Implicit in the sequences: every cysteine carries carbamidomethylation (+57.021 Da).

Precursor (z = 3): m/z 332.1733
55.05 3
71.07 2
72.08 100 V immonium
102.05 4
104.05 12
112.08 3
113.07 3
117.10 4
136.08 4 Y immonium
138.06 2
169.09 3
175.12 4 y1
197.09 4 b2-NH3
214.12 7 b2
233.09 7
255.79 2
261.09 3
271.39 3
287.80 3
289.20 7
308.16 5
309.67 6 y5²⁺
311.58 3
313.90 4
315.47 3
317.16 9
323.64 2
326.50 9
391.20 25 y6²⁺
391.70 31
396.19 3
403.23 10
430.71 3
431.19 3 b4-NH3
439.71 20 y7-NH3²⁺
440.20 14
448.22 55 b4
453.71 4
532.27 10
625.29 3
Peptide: VNYATDRR
Estimated probability: 80%
Not ruled out: something else 20%

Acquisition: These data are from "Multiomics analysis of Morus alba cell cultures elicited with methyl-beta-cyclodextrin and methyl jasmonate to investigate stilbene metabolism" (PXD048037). The origin of the sample is Morus alba. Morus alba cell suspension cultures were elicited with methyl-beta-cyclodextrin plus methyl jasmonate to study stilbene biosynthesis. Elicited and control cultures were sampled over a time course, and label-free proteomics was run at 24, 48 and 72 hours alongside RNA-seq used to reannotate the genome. Recorded for this sample: material: suspension culture cells; extract: total protein, phenol extraction, tryptic digest. Cleaved with trypsin. The measurements used 6550 iFunnel Q-TOF LC/MS as the mass spectrometer and CID for fragmentation.